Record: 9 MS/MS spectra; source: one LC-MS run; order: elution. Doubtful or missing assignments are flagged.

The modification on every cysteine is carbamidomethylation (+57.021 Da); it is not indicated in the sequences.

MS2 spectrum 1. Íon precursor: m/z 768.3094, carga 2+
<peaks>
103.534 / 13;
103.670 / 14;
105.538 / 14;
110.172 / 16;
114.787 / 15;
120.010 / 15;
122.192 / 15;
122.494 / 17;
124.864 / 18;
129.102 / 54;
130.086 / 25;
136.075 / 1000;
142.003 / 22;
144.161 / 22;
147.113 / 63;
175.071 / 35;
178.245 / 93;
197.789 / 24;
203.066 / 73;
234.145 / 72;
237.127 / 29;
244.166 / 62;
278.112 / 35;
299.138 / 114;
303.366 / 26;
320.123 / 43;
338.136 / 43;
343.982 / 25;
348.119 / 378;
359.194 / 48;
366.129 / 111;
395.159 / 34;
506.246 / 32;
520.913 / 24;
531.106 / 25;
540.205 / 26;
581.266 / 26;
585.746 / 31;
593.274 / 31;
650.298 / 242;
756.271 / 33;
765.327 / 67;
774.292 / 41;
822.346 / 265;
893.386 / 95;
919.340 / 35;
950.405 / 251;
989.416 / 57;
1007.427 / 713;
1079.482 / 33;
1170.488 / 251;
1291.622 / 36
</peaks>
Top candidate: DSYYGGAGDGSEE[Methyl]SK
Confidence: 80%
Close rivals: DSYYGGAGDGSE[Methyl]ESK (10%)
The doubt is over which residue is modified.
Precursor neutral mass: 1534.604 Da
Peak assignments, taking the likeliest candidate: [(136.08, "immonium Y"), (1007.43, "y11"), (348.12, "b3-H2O"), (822.35, "y8"), (950.41, "y10"), (1170.49, "y12"), (650.30, "y6"), (366.13, "b3"), (893.39, "y9"), (203.07, "b2"), (234.15, "y2"), (765.33, "y7"), (147.11, "y1"), (989.42, "y11-H2O"), (129.10, "y1-H2O"), (359.19, "y3-H2O"), (338.14, "a3"), (175.07, "a2"), (278.11, "internal YGG"), (506.25, "y4"), (585.75, "y12²⁺"), (593.27, "y5"), (130.09, "y1-NH3")]

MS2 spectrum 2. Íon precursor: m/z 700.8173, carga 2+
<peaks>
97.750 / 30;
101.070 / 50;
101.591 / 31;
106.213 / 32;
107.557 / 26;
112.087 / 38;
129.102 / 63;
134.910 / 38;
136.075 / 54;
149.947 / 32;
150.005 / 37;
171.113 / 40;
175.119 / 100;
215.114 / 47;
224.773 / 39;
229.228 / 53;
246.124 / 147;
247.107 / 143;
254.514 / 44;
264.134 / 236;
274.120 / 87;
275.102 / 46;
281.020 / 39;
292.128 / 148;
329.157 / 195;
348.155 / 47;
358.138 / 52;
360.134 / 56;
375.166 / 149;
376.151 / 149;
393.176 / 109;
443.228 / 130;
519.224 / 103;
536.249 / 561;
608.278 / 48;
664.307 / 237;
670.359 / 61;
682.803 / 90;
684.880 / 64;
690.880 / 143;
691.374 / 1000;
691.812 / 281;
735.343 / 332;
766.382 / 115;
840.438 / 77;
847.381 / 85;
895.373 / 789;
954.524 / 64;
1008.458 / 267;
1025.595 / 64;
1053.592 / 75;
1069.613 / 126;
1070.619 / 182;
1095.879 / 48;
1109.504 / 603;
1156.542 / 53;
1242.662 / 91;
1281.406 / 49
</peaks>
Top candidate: QYTICAQPM[Dioxidation]TR
Confidence: 85%
Calculated monoisotopic mass: 1399.6224 Da
Precursor error: -1.7 ppm
Precursor neutral mass: 1399.620 Da
Peak assignments: [(895.37, "y7"), (1109.50, "y9"), (536.25, "y4"), (735.34, "y6"), (691.81, "prec-H2O²⁺"), (1008.46, "y8"), (664.31, "y5"), (264.13, "a2"), (375.17, "b3-H2O"), (376.15, "b3-NH3"), (292.13, "b2"), (393.18, "b3"), (519.22, "y4-NH3"), (175.12, "y1"), (274.12, "b2-H2O"), (847.38, "b7-H2O"), (360.13, "internal CAQ"), (136.08, "immonium Y"), (101.07, "a1"), (275.10, "b2-NH3"), (112.09, "immonium R-NH3")]

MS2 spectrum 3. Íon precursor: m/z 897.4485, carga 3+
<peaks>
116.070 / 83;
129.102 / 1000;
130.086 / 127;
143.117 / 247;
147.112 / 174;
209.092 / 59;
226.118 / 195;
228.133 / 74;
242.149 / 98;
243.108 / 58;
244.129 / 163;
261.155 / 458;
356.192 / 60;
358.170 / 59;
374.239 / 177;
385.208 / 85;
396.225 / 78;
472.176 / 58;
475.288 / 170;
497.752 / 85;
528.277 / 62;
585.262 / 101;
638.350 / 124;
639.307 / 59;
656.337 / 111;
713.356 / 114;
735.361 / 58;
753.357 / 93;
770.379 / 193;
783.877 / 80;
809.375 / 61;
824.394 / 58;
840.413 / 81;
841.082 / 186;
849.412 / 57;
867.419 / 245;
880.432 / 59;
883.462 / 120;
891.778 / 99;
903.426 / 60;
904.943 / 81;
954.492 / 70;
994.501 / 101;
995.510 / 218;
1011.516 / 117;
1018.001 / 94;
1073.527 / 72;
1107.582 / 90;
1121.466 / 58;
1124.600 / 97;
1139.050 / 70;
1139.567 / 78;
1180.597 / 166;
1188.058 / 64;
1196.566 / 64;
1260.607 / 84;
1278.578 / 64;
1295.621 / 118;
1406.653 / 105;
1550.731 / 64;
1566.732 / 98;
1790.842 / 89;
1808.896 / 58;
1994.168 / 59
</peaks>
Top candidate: GIKDNQNIQIE[Methyl]QDGQKNDYTLNK
Confidence: 90%
Calculated monoisotopic mass: 2689.3307 Da
Precursor error: -2.6 ppm
Precursor neutral mass: 2689.324 Da
Peak assignments: [(129.10, "y1-H2O"), (261.16, "y2"), (143.12, "a2"), (867.42, "y7"), (995.51, "y8"), (770.38, "b7"), (374.24, "y3"), (147.11, "y1"), (475.29, "y4"), (1180.60, "y10"), (244.13, "y2-NH3"), (130.09, "y1-NH3"), (638.35, "y5"), (883.46, "b8"), (1295.62, "y11"), (1011.52, "b9"), (656.34, "b6"), (1406.65, "y12-NH3"), (994.50, "b9-NH3"), (891.78, "prec-NH3³⁺"), (242.15, "internal IQ"), (1566.73, "y13"), (1124.60, "b10"), (1018.00, "y17²⁺"), (753.36, "b7-NH3"), (1107.58, "b10-NH3"), (1790.84, "y15-NH3"), (497.75, "b9-NH3²⁺"), (385.21, "internal QIE[Methyl]"), (1260.61, "y21²⁺"), (840.41, "y14²⁺"), (783.88, "y13²⁺"), (396.23, "b4-H2O"), (228.13, "internal NI"), (1073.53, "y18-NH3²⁺"), (1139.05, "y19²⁺"), (1196.57, "y20²⁺"), (1278.58, "y11-NH3"), (1550.73, "b14-NH3"), (1188.06, "y20-NH3²⁺"), (528.28, "b5"), (356.19, "internal QNI"), (358.17, "internal KDN"), (639.31, "b6-NH3"), (472.18, "internal DNQN"), (243.11, "internal NQ"), (735.36, "y6-H2O"), (849.41, "y7-H2O")]

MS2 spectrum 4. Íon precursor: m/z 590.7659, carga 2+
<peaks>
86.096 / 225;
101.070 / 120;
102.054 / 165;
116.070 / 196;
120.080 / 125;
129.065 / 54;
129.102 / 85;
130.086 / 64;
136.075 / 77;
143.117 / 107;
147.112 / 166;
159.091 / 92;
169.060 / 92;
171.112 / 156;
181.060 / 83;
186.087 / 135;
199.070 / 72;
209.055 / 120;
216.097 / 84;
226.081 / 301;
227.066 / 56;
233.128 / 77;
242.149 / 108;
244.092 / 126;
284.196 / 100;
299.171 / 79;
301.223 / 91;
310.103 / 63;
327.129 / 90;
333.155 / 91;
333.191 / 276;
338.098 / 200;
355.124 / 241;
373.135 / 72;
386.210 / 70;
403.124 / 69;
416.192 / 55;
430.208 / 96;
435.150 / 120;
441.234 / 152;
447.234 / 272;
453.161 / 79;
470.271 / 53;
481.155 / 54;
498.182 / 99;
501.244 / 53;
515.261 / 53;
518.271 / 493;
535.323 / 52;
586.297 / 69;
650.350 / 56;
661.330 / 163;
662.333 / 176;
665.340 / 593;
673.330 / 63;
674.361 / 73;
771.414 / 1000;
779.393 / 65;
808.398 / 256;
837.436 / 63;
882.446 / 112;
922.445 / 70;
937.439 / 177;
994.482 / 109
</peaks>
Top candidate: ENEE[Methyl]FANWK
Confidence: 90%
Calculated monoisotopic mass: 1179.5197 Da
Precursor error: -2.0 ppm
Precursor neutral mass: 1179.517 Da
Peak assignments: [(665.34, "y5"), (518.27, "y4"), (226.08, "b2-H2O"), (333.19, "y2"), (447.23, "y3"), (808.40, "y6"), (355.12, "b3-H2O"), (937.44, "y7"), (147.11, "y1"), (102.05, "a1"), (186.09, "internal AN"), (244.09, "b2"), (120.08, "immonium F"), (498.18, "b4-H2O"), (430.21, "y3-NH3"), (159.09, "immonium W"), (333.16, "internal FAN"), (129.10, "y1-H2O"), (216.10, "a2"), (373.14, "b3"), (130.09, "y1-NH3"), (227.07, "b2-NH3"), (501.24, "y4-NH3")]

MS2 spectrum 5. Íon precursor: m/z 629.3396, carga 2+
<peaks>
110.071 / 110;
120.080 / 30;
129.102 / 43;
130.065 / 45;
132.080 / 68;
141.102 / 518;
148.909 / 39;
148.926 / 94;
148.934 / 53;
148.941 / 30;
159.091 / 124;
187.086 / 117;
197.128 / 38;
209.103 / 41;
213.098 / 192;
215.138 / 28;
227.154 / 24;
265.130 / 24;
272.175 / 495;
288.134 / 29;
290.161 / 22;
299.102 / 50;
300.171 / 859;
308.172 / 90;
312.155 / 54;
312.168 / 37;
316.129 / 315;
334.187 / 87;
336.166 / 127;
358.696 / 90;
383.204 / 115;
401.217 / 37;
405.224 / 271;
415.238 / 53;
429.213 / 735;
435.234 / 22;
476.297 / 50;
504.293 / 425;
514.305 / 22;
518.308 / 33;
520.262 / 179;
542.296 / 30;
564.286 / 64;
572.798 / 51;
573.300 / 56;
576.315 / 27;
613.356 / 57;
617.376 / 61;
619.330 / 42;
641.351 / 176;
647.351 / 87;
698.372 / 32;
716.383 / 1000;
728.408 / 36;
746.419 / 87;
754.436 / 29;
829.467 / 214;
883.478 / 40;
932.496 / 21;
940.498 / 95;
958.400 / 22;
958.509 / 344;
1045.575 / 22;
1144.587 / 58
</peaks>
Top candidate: IWEIPVHAVHG
Confidence: 99%
Calculated monoisotopic mass: 1256.6666 Da
Precursor error: -1.5 ppm
Precursor neutral mass: 1256.665 Da
Peak assignments: [(716.38, "y7"), (300.17, "b2"), (429.21, "b3"), (272.18, "a2"), (504.29, "internal PVHAV"), (958.51, "y9"), (316.13, "internal WE"), (405.22, "internal PVHA"), (829.47, "y8"), (213.10, "y2"), (520.26, "y5"), (641.35, "internal PVHAVH"), (159.09, "immonium W"), (383.20, "y4"), (110.07, "immonium H"), (940.50, "y9-H2O"), (358.70, "y7²⁺"), (308.17, "internal VHA"), (334.19, "internal PVH"), (1144.59, "y10"), (573.30, "y10²⁺ isotope"), (415.24, "y8²⁺"), (572.80, "y10²⁺"), (619.33, "y6"), (209.10, "internal HA"), (197.13, "internal PV"), (312.17, "y3"), (401.22, "a3"), (542.30, "b4"), (288.13, "internal WE-CO"), (1045.58, "b9"), (514.31, "a4")]

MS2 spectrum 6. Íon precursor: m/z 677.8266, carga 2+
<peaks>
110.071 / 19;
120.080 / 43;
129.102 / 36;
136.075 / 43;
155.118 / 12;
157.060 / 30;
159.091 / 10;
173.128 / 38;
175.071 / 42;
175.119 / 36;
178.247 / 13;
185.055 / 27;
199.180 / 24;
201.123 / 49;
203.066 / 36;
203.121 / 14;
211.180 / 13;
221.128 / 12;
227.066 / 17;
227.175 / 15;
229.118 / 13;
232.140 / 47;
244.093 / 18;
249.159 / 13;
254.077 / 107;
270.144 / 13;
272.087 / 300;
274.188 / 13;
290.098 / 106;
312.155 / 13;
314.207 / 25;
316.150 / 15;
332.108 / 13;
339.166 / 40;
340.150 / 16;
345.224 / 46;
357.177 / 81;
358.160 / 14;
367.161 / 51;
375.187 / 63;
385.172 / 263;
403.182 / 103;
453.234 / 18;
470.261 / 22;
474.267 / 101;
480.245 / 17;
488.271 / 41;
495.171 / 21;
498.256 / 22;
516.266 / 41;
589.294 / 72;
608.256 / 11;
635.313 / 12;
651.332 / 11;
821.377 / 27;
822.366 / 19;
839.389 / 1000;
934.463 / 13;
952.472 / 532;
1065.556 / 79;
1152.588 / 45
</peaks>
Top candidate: N[Deamidated]SSLIYSDEIGR
Confidence: 98%
Calculated monoisotopic mass: 1353.6412 Da
Precursor error: -1.9 ppm
Precursor neutral mass: 1353.639 Da
Peak assignments: [(839.39, "y7"), (952.47, "y8"), (272.09, "b3-H2O"), (385.17, "b4-H2O"), (290.10, "b3"), (403.18, "b4"), (474.27, "y4"), (1065.56, "y9"), (589.29, "y5"), (375.19, "a4"), (201.12, "internal SL"), (232.14, "y2"), (345.22, "y3"), (1152.59, "y10"), (136.08, "immonium Y"), (175.07, "a2"), (516.27, "b5"), (488.27, "a5"), (173.13, "internal SL-CO"), (175.12, "y1"), (203.07, "b2"), (821.38, "y7-H2O"), (185.06, "b2-H2O"), (314.21, "internal SLI"), (199.18, "internal LI-CO"), (498.26, "b5-H2O"), (495.17, "internal YSDE"), (822.37, "y7-NH3"), (340.15, "internal DEI-H2O"), (227.18, "internal LI"), (358.16, "internal DEI"), (934.46, "y8-H2O"), (332.11, "internal SDE")]

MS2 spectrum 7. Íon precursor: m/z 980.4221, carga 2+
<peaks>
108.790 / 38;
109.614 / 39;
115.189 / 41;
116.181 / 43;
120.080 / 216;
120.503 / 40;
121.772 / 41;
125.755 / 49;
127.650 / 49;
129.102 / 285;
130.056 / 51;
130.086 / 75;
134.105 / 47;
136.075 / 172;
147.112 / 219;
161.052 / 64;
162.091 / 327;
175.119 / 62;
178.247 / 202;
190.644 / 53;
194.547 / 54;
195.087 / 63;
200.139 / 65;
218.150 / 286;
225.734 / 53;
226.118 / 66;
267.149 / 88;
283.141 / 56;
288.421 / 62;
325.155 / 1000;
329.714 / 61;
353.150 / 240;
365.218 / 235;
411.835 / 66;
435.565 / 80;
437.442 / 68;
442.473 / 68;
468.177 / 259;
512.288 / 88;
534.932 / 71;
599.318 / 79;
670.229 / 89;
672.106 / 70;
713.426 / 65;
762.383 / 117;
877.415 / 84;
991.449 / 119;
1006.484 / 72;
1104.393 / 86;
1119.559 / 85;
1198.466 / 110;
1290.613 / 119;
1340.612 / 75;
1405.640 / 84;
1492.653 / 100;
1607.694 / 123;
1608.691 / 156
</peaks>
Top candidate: [Delta:H(2)C(2)]-YYDSDGNKNDYSFFAK
Confidence: 85%
Calculated monoisotopic mass: 1958.8323 Da
Precursor error: -1.3 ppm
Precursor neutral mass: 1958.830 Da
Peak assignments: [(325.16, "a2"), (162.09, "a1"), (218.15, "y2"), (129.10, "y1-H2O"), (468.18, "b3"), (353.15, "b2"), (365.22, "y3"), (147.11, "y1"), (120.08, "immonium F"), (136.08, "immonium Y"), (1608.69, "y14 isotope"), (1607.69, "y14"), (991.45, "y8"), (1290.61, "y11"), (762.38, "y6"), (1198.47, "b10"), (670.23, "b5"), (512.29, "y4"), (1405.64, "y12"), (877.42, "y7"), (599.32, "y5"), (130.09, "y1-NH3"), (200.14, "y2-H2O")]

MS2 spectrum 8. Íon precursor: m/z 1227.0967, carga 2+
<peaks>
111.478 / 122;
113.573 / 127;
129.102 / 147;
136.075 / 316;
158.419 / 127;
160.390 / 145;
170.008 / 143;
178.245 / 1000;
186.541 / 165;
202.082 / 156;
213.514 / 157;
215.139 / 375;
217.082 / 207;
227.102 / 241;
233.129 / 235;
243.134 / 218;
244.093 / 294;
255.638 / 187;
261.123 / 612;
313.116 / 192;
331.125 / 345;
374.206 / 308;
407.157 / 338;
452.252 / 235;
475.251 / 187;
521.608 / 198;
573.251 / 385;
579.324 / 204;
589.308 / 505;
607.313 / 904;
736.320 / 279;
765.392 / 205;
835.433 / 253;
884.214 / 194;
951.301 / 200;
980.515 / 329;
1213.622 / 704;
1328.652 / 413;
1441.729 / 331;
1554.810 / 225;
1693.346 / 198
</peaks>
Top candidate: IESNEYYLIDPLTHSAPYLTN
Confidence: 90%
Calculated monoisotopic mass: 2452.1798 Da
Precursor error: -0.4 ppm
Precursor neutral mass: 2452.179 Da
Peak assignments: [(607.31, "y5"), (1213.62, "y11"), (261.12, "internal PY"), (589.31, "y5-H2O"), (1328.65, "y12"), (573.25, "b5"), (215.14, "a2"), (331.13, "internal ESN"), (407.16, "internal NEY"), (1441.73, "y13"), (136.08, "immonium Y"), (374.21, "internal PYL"), (244.09, "internal NE"), (736.32, "b6"), (233.13, "internal PY-CO"), (1554.81, "y14"), (243.13, "b2"), (217.08, "y2-NH3"), (313.12, "internal ESN-H2O"), (202.08, "internal SN")]

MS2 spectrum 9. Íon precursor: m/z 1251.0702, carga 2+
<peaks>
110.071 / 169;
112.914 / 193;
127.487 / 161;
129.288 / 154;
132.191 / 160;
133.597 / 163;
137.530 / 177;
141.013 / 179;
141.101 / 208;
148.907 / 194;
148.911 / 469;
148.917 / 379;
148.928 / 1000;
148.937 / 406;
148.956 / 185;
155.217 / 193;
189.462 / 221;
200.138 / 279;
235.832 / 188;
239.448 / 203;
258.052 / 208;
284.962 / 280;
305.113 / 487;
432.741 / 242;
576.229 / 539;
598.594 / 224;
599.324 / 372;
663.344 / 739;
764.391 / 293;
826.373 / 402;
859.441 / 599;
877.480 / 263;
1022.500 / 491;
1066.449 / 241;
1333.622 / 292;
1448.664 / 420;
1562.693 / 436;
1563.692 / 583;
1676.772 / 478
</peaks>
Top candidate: [Delta:H(2)C(2)]-YDVDGLHIDDYFYPYPAAGQR
Confidence: 35%
Precursor neutral mass: 2500.126 Da
Peak assignments: [(859.44, "y8"), (1563.69, "y13 isotope"), (576.23, "b5"), (1022.50, "y9"), (305.11, "b2"), (1562.69, "y13"), (826.37, "b7"), (599.32, "y6"), (110.07, "immonium H")]

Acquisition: Species sampled: Prevotella intermedia ATCC 25611 = DSM 20706. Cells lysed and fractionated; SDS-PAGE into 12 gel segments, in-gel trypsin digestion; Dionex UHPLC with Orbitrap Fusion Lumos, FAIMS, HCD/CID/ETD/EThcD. Experimental condition: strain: ATCC 25611. Cleaved with trypsin. The instrument used was Orbitrap Fusion Lumos.